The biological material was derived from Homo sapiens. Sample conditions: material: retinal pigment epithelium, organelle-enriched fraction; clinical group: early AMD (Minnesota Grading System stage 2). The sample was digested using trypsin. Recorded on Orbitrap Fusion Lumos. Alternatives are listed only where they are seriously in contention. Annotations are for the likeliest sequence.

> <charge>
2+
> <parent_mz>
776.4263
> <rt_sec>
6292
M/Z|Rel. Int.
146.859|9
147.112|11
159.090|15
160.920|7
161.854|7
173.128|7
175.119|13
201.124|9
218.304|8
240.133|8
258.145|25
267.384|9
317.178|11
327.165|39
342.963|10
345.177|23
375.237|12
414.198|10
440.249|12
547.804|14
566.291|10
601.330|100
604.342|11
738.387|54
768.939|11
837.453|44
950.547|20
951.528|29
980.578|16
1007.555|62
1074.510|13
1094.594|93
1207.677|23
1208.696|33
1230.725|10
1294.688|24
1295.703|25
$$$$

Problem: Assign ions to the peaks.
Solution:
173.128  internal LS-CO
175.119  y1+
201.124  internal LS
240.133  b3-H2O+
258.145  b3+
327.165  b4-H2O+
345.177  b4+
375.237  y3+
440.249  b5-H2O+
547.804  y10++
601.330  y5+
604.342  y11++
738.387  y6+
837.453  y7+
950.547  y8+
951.528  b10+
1007.555  y9+
1094.594  y10+
1207.677  y11+

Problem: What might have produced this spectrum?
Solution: SGLSLSGLVHPELSR
Match probability: 99%